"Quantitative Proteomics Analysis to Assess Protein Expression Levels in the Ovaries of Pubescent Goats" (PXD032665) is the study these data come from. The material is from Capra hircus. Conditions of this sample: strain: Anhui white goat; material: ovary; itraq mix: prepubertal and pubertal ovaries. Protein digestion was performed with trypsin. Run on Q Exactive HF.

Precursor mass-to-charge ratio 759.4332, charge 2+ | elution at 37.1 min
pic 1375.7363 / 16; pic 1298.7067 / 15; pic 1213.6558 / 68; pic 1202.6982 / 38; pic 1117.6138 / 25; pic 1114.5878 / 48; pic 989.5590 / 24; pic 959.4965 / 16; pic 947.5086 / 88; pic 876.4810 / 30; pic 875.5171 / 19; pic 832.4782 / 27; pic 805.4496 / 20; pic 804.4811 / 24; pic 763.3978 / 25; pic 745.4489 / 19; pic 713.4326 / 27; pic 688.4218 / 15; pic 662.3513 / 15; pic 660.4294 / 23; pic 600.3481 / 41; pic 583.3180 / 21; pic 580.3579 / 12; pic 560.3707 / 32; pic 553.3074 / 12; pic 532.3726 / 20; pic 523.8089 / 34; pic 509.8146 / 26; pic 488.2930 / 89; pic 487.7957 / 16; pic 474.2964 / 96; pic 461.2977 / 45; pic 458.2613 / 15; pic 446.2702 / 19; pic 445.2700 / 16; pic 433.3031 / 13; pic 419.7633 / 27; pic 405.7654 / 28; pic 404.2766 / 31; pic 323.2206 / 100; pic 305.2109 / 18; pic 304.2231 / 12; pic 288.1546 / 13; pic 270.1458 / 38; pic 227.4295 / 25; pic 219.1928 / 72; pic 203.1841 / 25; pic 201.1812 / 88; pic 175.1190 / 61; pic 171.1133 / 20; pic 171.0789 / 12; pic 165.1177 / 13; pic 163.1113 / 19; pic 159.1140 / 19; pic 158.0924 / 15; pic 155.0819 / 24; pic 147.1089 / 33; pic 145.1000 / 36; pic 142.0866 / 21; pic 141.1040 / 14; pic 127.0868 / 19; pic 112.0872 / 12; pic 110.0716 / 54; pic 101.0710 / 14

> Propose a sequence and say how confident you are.
[iTRAQ8plex]-VGSQEIPGITGR
Posterior probability: 0.99

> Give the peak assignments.
mz,ion
101.0710,Q immonium
112.0872,R-NH3 immonium
158.0924,y1-NH3
175.1190,y1
305.2109,whole tag
404.2766,b1
433.3031,a2
446.2702,y4
461.2977,b2
583.3180,y6-NH3
600.3481,y6
713.4326,y7
805.4496,b5
1114.5878,y11

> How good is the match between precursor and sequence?
Against the calculated m/z of 759.4331, the error is +0.2 ppm.